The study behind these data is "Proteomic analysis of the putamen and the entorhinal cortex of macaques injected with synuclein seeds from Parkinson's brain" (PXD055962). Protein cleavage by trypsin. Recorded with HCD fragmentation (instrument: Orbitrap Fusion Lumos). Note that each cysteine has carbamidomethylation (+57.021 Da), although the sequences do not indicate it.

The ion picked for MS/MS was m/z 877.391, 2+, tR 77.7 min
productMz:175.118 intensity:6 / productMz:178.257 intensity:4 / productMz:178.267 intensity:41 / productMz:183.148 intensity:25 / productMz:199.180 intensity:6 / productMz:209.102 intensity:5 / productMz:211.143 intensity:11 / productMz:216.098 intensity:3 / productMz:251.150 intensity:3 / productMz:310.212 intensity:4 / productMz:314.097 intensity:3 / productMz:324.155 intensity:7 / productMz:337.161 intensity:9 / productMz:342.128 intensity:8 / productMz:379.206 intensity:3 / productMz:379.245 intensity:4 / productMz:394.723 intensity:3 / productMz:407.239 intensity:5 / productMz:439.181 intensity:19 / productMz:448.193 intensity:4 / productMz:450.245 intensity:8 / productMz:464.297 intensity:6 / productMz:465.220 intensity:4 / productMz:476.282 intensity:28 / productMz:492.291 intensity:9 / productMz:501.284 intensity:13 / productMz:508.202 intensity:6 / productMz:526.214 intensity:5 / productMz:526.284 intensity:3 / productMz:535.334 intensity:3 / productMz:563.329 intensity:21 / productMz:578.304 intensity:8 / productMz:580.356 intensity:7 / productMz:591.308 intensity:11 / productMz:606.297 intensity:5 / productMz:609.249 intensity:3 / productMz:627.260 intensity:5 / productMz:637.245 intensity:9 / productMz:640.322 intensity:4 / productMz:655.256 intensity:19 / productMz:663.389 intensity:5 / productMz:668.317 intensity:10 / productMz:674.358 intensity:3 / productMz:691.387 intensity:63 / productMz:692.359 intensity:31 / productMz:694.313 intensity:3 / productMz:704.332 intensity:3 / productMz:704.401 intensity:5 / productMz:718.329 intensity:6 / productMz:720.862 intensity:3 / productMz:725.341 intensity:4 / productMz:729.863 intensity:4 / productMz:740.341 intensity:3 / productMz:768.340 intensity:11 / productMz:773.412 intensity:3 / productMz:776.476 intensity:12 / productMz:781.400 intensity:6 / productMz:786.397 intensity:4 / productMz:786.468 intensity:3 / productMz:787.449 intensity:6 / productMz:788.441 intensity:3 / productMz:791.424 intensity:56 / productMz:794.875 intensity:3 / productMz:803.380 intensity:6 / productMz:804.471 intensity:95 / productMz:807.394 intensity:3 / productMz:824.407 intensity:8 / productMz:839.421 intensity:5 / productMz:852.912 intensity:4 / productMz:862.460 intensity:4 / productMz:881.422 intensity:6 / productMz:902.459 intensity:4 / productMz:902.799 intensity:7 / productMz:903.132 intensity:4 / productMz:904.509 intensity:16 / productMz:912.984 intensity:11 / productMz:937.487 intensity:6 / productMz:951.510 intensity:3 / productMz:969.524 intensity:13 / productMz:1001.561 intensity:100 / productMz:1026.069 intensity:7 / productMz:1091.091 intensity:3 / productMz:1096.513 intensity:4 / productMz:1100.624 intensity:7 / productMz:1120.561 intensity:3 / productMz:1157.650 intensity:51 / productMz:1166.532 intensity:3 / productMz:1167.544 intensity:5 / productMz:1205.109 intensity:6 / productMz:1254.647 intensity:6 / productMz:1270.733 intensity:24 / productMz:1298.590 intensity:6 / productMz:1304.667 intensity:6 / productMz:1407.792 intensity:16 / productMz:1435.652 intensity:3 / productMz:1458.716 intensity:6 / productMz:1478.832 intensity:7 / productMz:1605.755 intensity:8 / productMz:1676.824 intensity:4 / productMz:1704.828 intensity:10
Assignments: 175.118 = y1 | 694.313 = y5 | 807.394 = y6 | 1166.532 = y9 | 768.340 = y12-H2O++
Proposed sequence: LSEEETEELMAWMR
Match probability: 90%
Modified residues: none | Calculated monoisotopic mass: 1752.7699 Da | Explained intensity: 2% | Order not shown by the fragments: L1-E5, T6-E8, M10-M13
Looks chimeric with: LIQHAQIPPEDSEIITNMAHLGVPIVTDSTLR [z=4] - 476.282 = y4 | 492.291 = b4 | 563.329 = b5 | 591.308 = y5 | 691.387 = b6 | 692.359 = y6 | 791.424 = y7 | 804.471 = b7 | 904.509 = y8 | 1001.561 = y9 | 1100.624 = y10 | 1157.650 = y11 | 1270.733 = y12 | 1407.792 = y13 | 1458.716 = b13 | 1478.832 = y14